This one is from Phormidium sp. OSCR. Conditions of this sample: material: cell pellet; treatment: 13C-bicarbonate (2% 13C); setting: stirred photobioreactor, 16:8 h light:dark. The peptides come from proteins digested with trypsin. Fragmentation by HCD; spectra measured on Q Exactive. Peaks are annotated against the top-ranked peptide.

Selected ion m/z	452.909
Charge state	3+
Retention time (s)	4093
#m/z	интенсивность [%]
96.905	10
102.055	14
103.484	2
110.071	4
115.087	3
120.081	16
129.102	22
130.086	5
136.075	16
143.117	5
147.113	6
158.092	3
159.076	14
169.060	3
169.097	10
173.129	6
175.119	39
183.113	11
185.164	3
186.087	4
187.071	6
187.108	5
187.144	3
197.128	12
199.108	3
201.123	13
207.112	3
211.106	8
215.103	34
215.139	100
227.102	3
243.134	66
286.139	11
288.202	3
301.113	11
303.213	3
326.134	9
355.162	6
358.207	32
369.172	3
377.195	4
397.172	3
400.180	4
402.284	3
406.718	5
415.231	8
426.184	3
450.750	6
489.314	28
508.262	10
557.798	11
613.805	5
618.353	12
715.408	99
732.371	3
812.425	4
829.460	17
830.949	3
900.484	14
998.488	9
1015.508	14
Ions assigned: 215.139 = a2; 715.408 = y6; 243.134 = b2; 175.119 = y1; 215.103 = VD internal; 358.207 = y6++; 489.314 = y4; 829.460 = y7; 159.076 = DA-CO internal; 900.484 = y8; 102.055 = immonium E; 1015.508 = y9; 618.353 = y5; 557.798 = y10++; 286.139 = VDA internal; 301.113 = DAN internal; 508.262 = y9++; 169.097 = SV-H2O internal; 998.488 = y9-NH3; 415.231 = y7++; 450.750 = y8++; 187.071 = DA internal; 187.108 = SV internal; 613.805 = y11-NH3++; 406.718 = y7-NH3++; 186.087 = AN internal; 400.180 = VDAN internal; 812.425 = y7-NH3; 227.102 = PE internal; 303.213 = y2; 158.092 = y1-NH3; 199.108 = PE-CO internal; 402.284 = y3
Candidate peptides:
1) LEVDANPESVKR | confident
PTMs: none
Chemical formula: C57H97N17O21
Monoisotopic mass: 1355.7045 Da
Cleavages seen: 10 of 11
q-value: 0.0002
Measured neutral mass: 1355.705 Da